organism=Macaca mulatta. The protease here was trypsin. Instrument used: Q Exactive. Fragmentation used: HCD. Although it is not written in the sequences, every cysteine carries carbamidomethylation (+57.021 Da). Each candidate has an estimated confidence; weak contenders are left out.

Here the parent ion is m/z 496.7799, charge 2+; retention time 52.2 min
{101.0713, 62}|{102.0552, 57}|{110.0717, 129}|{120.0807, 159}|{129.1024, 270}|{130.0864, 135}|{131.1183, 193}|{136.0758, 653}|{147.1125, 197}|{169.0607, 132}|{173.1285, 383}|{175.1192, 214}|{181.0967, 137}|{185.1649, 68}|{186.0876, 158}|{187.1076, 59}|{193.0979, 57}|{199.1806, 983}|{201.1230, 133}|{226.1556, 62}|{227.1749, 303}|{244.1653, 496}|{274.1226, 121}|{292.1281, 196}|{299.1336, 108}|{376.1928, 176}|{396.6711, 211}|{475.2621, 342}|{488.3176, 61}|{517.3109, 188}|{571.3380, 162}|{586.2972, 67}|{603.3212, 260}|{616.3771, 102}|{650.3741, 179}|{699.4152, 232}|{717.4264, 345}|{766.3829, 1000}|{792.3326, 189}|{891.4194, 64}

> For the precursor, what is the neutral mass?
991.545 Da = 2 × (m/z − 1.00728).

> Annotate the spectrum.
y1 175.12; y3 376.19; y4 475.26; y5 603.32; y6 766.38; b2 227.17; y5-NH3 586.30; a2 199.18; internal-VS 187.11; internal-YQ 292.13; Q immonium 101.07; Y immonium 136.08

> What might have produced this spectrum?
LIYQVSNR
Confidence: secure